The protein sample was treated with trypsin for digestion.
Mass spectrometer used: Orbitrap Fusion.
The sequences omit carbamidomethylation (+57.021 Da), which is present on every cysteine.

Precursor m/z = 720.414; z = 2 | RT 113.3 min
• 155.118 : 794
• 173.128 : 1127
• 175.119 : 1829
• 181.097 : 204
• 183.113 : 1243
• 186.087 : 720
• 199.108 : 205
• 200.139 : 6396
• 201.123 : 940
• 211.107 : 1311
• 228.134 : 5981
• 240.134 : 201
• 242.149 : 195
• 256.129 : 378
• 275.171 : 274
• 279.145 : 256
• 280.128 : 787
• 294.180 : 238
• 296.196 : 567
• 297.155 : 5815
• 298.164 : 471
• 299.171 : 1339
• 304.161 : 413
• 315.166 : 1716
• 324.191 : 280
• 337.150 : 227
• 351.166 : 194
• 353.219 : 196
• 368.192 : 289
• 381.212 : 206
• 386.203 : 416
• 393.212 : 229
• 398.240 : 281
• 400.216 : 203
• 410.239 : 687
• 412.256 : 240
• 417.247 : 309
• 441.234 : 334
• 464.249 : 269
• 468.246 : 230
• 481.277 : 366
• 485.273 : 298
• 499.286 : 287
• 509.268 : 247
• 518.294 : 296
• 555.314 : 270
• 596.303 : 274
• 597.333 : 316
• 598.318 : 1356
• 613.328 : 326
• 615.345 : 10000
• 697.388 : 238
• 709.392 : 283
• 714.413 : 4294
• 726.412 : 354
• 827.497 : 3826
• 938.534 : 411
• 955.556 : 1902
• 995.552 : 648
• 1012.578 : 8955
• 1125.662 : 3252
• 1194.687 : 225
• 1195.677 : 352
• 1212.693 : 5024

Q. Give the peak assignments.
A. 175.119 (y1 +R), 304.161 (y2 +E), 417.247 (y3 +L), 518.294 (y4 +T), 615.345 (y5 +P), 714.413 (y6 +V), 827.497 (y7 +L), 955.556 (y8 +Q), 1012.578 (y9 +G), 1125.662 (y10 +L), 1212.693 (y11 +S), 228.134 (b2 +NL), 315.166 (b3 +S), 485.273 (b5 +LG), 613.328 (b6 +Q), 726.412 (b7 +L), 400.216 (y3-NH3), 597.333 (y5-H2O), 598.318 (y5-NH3), 697.388 (y6-NH3), 938.534 (y8-NH3), 995.552 (y9-NH3), 1194.687 (y11-H2O), 1195.677 (y11-NH3), 211.107 (b2-NH3), 297.155 (b3-H2O), 410.239 (b4-H2O), 468.246 (b5-NH3), 596.303 (b6-NH3), 709.392 (b7-NH3), 200.139 (a2), 173.128 (internal LS-CO), 181.097 (internal PT-H2O), 183.113 (internal LS-H2O), 186.087 (internal GQ), 199.108 (internal PT), 201.123 (internal LS), 242.149 (internal QL), 299.171 (internal LGQ), 386.203 (internal SLGQ), 398.240 (internal GQLV), 412.256 (internal LGQL), 441.234 (internal PTLE)

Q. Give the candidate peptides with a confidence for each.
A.
1. NLSLGQLVPTLER | 99%

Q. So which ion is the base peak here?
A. At m/z 615.345 the ion is y5, which denotes the last 5 residues (PTLER), charge 1+.

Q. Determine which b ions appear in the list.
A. b2, b3, b5, b6 and b7.